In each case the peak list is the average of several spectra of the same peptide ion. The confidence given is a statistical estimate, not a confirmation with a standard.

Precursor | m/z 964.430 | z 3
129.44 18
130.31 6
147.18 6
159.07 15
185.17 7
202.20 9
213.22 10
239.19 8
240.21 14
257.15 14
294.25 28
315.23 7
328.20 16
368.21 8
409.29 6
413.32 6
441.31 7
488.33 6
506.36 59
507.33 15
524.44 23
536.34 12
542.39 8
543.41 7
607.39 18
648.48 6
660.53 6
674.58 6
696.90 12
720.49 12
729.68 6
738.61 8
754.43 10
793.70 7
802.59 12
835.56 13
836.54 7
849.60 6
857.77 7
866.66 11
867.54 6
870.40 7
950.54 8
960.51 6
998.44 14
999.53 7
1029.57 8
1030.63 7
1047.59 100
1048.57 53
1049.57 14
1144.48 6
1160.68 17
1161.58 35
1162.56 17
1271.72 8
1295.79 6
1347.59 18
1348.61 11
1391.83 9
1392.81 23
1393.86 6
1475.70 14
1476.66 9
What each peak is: 147.18 [y1], 294.25 [y2], 409.29 [y3], 506.36 [y4], 607.39 [y5], 720.49 [y6], 835.56 [y7], 950.54 [y8], 1047.59 [y9], 524.44 [y9++], 1160.68 [y10], 202.20 [b2], 870.40 [b8], 998.44 [b9], 1161.58 [b10], 1347.59 [b11], 674.58 [b11++], 1475.70 [b12], 738.61 [b12++], 802.59 [b13++], 866.66 [b14++], 488.33 [y4-H2O], 1029.57 [y9-H2O], 1271.72 [y11-NH3], 185.17 [b2-NH3], 1144.48 [b10-NH3], 159.07 [Imm-W], 507.33 [y4 isotope], 836.54 [y7 isotope], 999.53 [b9 isotope], 1048.57 [y9 isotope], 1162.56 [b10 isotope], 1348.61 [b11 isotope], 1476.66 [b12 isotope]
Candidate: SNSDEEAHQYWQQQLPDDITPDFK (99%)
Intensity explained: 68%
Residues whose order the peaks leave open: S1-N2, S3-H8

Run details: Species: Zea mays. The peptide ions were fragmented by HCD. Fragment masses are of low resolution, good to about 0.5 m/z.